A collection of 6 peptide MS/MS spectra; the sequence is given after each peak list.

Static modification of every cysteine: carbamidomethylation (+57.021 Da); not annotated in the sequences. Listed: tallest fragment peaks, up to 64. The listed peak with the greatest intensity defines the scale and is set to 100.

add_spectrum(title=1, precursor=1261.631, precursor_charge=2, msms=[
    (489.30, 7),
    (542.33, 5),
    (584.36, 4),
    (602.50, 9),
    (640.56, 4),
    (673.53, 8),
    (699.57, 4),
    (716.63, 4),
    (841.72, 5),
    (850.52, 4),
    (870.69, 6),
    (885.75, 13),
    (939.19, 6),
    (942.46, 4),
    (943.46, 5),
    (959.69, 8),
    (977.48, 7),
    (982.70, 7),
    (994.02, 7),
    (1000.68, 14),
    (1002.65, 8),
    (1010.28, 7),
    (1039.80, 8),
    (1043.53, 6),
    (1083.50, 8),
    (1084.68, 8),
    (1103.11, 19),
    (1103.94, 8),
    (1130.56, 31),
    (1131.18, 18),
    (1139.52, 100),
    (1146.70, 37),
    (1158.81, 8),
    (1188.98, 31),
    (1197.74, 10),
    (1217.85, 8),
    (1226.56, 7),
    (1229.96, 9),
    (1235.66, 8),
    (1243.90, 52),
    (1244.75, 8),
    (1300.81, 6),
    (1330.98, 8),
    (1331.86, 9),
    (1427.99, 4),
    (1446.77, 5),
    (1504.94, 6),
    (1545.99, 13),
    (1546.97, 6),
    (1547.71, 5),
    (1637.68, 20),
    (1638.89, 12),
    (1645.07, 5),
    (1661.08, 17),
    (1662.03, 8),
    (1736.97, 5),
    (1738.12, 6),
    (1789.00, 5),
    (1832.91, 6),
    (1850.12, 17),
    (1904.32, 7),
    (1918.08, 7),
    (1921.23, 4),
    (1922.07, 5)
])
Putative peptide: STESNTNQDTNTTKDVIALKDVK
Match probability: 99%
Organism: Staphylococcus aureus
Peak assignments: 489.30 (y4) | 602.50 (y5 +L) | 673.53 (y6 +A) | 885.75 (y8 +VI) | 1000.68 (y9 +D) | 1229.96 (y11 +TK) | 1330.98 (y12 +T) | 1545.99 (y14 +TN) | 1661.08 (y15 +D) | 1789.00 (y16 +Q) | 1002.65 (y18++ +TN) | 1103.11 (y20++ +SN) | 977.48 (b9) | 1637.68 (b15) | 1736.97 (b16 +V) | 1850.12 (b17 +I) | 1139.52 (b21++) | 1188.98 (b22++ +V) | 584.36 (y5-H2O) | 982.70 (y9-H2O) | 1427.99 (y13-NH3) | 1504.94 (b14-H2O) | 1832.91 (b17-NH3) | 1546.97 (y14 M+1) | 1662.03 (y15 M+1) | 1738.12 (b16 M+1)

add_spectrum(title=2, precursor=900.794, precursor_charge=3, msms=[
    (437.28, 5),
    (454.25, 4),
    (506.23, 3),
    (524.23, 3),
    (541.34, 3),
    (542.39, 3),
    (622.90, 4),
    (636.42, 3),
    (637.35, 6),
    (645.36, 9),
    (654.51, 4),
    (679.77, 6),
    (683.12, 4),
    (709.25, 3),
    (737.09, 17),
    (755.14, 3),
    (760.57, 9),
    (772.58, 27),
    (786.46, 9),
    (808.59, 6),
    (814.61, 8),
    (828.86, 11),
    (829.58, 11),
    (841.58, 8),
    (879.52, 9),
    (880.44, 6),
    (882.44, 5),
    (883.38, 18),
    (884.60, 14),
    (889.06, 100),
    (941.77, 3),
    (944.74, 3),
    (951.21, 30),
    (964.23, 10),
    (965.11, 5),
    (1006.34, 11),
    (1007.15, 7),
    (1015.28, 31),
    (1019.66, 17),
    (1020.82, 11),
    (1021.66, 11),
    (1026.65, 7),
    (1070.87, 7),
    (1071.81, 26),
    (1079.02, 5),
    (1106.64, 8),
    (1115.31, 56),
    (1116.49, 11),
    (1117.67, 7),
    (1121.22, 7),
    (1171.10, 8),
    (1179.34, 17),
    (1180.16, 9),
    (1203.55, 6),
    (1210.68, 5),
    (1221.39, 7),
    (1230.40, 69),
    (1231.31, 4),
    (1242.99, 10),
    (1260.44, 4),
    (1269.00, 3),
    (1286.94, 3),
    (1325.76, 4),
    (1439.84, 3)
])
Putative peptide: QLTESLQDELANNKDLQDALNSIK
Match probability: 99%
Organism: Staphylococcus aureus
Peak assignments: 645.36 (y6) | 760.57 (y7 +D) | 622.90 (y11++) | 679.77 (y12++ +N) | 737.09 (y13++ +N) | 772.58 (y14++ +A) | 828.86 (y15++ +L) | 951.21 (y17++ +DE) | 1015.28 (y18++ +Q) | 1071.81 (y19++ +L) | 1115.31 (y20++ +S) | 1179.34 (y21++ +E) | 1230.40 (y22++ +T) | 454.25 (b4-H2O) | 541.34 (b5-H2O) | 841.58 (b15-H2O++) | 1019.66 (b18-H2O++)

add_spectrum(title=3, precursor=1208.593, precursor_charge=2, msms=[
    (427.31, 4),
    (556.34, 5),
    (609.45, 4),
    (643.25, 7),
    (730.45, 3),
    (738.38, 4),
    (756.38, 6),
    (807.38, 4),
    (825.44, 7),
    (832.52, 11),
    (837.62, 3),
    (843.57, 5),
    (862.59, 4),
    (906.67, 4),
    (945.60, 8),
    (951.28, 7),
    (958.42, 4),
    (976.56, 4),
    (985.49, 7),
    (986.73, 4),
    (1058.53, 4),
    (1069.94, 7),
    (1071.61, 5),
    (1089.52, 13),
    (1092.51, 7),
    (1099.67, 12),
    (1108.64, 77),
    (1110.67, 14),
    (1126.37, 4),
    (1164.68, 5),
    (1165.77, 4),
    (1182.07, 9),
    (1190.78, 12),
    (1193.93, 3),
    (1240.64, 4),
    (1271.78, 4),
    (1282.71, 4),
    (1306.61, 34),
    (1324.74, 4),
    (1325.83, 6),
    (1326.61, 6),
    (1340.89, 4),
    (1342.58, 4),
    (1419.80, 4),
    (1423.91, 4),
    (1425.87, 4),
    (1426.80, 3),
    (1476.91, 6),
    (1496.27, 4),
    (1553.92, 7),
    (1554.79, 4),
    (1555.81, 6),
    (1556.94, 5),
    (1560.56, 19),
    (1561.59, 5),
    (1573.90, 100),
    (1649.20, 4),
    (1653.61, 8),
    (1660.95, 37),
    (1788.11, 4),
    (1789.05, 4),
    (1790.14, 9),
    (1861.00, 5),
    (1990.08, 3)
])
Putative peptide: LSPEEAESPGITMEITEELVNK
Match probability: 99%
Organism: Staphylococcus aureus
Peak assignments: 832.52 (y7) | 945.60 (y8 +I) | 1306.61 (y11 +TME) | 1419.80 (y12 +I) | 1476.91 (y13 +G) | 1573.90 (y14 +P) | 1660.95 (y15 +S) | 1790.14 (y16 +E) | 1861.00 (y17 +A) | 1990.08 (y18 +E) | 1108.64 (y20++ +PE) | 427.31 (b4) | 556.34 (b5 +E) | 756.38 (b7 +AE) | 843.57 (b8 +S) | 1110.67 (b11 +PGI) | 1342.58 (b13 +TM) | 1555.81 (y14-H2O) | 1099.67 (y20-H2O++) | 609.45 (b6-H2O) | 738.38 (b7-H2O) | 825.44 (b8-H2O) | 1092.51 (b11-H2O) | 1324.74 (b13-H2O)

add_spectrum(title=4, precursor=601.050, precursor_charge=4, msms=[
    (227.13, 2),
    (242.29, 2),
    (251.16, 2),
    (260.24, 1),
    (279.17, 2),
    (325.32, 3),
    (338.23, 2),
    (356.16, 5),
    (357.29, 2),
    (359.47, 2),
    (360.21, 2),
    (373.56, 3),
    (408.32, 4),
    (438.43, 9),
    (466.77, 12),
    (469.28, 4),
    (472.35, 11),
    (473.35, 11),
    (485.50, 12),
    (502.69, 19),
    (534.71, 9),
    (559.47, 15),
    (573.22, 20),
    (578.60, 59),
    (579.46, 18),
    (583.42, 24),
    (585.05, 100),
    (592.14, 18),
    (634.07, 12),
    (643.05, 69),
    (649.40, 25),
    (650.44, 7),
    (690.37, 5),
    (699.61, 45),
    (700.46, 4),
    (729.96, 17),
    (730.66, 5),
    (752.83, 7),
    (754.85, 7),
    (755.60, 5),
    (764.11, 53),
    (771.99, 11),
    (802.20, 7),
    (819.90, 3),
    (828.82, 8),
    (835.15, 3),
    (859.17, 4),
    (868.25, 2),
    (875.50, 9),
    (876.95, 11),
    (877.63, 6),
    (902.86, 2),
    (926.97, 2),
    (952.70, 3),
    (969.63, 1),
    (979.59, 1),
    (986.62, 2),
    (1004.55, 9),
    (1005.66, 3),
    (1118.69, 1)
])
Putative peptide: LKDYEPEELESVVEHEIQSK
Match probability: 99%
Organism: Staphylococcus aureus
Peak assignments: 485.50 (y8++) | 534.71 (y9++ +V) | 578.60 (y10++ +S) | 643.05 (y11++ +E) | 699.61 (y12++ +L) | 466.77 (y12+++) | 764.11 (y13++ +E) | 828.82 (y14++ +E) | 876.95 (y15++ +P) | 585.05 (y15+++) | 242.29 (b2 +LK) | 649.40 (b5 +DYE) | 325.32 (b5++) | 875.50 (b7 +PE) | 438.43 (b7++) | 1004.55 (b8 +E) | 502.69 (b8++) | 559.47 (b9++ +L) | 634.07 (y11-H2O++) | 650.44 (b5 M+1) | 1005.66 (b8 M+1)

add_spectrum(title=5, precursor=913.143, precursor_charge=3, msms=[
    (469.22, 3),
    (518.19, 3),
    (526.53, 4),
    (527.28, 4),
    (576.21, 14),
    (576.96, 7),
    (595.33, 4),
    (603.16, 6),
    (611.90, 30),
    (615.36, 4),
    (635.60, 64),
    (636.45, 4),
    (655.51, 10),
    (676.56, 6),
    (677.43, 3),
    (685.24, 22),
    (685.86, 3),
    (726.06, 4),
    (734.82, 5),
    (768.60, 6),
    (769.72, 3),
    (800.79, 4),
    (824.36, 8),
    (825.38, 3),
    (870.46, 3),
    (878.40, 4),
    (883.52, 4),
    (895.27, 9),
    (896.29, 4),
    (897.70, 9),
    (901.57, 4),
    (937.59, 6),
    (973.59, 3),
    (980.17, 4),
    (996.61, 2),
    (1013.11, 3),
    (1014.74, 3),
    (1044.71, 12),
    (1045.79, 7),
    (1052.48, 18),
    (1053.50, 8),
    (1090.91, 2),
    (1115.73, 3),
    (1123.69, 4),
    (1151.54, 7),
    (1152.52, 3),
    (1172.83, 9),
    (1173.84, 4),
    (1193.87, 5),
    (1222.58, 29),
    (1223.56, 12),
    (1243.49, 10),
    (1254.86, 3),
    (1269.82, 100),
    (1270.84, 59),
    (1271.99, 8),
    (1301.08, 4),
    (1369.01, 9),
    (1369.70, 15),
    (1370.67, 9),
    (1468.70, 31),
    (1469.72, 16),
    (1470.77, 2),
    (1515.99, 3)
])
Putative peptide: HDVNEDNIDVAFVPGAFEIPLVAKK
Match probability: 99%
Organism: Staphylococcus aureus
Peak assignments: 655.51 (y6) | 768.60 (y7 +I) | 897.70 (y8 +E) | 1044.71 (y9 +F) | 1115.73 (y10 +A) | 1172.83 (y11 +G) | 1269.82 (y12 +P) | 635.60 (y12++) | 1369.01 (y13 +V) | 1515.99 (y14 +F) | 1014.74 (y19++) | 1193.87 (y22++ +NED) | 1243.49 (y23++ +V) | 595.33 (b5) | 824.36 (b7 +DN) | 937.59 (b8 +I) | 469.22 (b8++) | 1052.48 (b9 +D) | 1151.54 (b10 +V) | 576.21 (b10++) | 1222.58 (b11 +A) | 611.90 (b11++) | 1369.70 (b12 +F) | 1468.70 (b13 +V) | 734.82 (b13++) | 685.24 (y13++ or b12++) | 769.72 (y7 M+1) | 825.38 (b7 M+1) | 1045.79 (y9 M+1) | 1053.50 (b9 M+1) | 1152.52 (b10 M+1) | 1173.84 (y11 M+1) | 1223.56 (b11 M+1) | 1270.84 (y12 M+1) | 1370.67 (b12 M+1) | 1469.72 (b13 M+1)

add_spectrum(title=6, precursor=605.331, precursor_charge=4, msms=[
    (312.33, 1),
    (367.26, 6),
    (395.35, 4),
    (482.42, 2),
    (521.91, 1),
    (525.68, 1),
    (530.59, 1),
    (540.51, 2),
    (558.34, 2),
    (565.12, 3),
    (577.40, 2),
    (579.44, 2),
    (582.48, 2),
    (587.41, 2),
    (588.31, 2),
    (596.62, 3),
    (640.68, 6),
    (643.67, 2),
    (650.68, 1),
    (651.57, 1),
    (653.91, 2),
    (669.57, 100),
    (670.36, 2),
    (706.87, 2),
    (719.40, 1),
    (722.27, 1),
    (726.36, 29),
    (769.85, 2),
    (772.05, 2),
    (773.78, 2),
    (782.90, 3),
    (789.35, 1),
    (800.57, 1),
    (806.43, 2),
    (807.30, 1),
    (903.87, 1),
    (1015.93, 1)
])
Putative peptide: EIGISLLEEDKIDFAKDLLEK
Match probability: 90%
Organism: Staphylococcus aureus
Peak assignments: 596.62 (y10++) | 782.90 (y13++ +EDK) | 565.12 (y14+++ +E) | 640.68 (y16+++ +LL) | 669.57 (y17+++ +S) | 726.36 (b7) | 395.35 (b4-H2O)

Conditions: organism=Staphylococcus aureus subsp. aureus str. Newman. Cleaved with trypsin. Fragment m/z values are accurate only to about 0.5.